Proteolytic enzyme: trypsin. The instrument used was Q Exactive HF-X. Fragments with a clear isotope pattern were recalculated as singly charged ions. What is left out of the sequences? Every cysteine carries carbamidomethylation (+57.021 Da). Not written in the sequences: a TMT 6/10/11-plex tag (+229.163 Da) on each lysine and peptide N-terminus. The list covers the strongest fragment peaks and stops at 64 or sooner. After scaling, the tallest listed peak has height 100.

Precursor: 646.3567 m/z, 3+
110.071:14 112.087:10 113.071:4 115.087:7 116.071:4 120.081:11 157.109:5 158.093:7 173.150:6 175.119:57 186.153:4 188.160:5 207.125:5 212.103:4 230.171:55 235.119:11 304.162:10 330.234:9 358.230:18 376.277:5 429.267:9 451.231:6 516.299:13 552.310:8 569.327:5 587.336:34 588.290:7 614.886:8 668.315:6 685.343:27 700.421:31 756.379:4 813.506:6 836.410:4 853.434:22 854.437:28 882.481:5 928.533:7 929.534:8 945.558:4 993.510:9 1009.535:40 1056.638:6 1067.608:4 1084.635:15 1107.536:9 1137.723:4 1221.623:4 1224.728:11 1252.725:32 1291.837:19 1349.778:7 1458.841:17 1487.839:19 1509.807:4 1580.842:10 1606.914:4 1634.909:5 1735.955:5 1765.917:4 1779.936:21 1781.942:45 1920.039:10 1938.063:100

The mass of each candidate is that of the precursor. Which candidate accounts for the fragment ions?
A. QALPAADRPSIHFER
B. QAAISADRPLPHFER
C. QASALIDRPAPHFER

Candidate C. b and y ion matches: 7 for A, 10 for B and 18 for C.

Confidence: almost certain
Assigned peaks: {"y1": 175.119, "y2": 304.162, "y3": 451.231, "y4": 588.290, "y5": 685.343, "y6": 756.379, "y7": 853.434, "y8": 1009.535, "b1": 358.230, "b2": 429.267, "b3": 516.299, "b4": 587.336, "b5": 700.421, "b6": 813.506, "b7": 928.533, "b8": 1084.635, "b10": 1252.725, "b11": 1349.778, "y1-H2O": 157.109, "y1-NH3": 158.093, "y5-NH3": 668.315, "y7-NH3": 836.410, "y9-NH3": 1107.536, "b4-H2O": 569.327, "b8-NH3": 1067.608, "a1": 330.234, "a8": 1056.638, "a10": 1224.728, "internal-PH-CO": 207.125, "internal-PH": 235.119, "imm(H)": 110.071, "imm(R-NH3)": 112.087, "imm(F)": 120.081, "whole tag": 230.171, "b7 isotope": 929.534}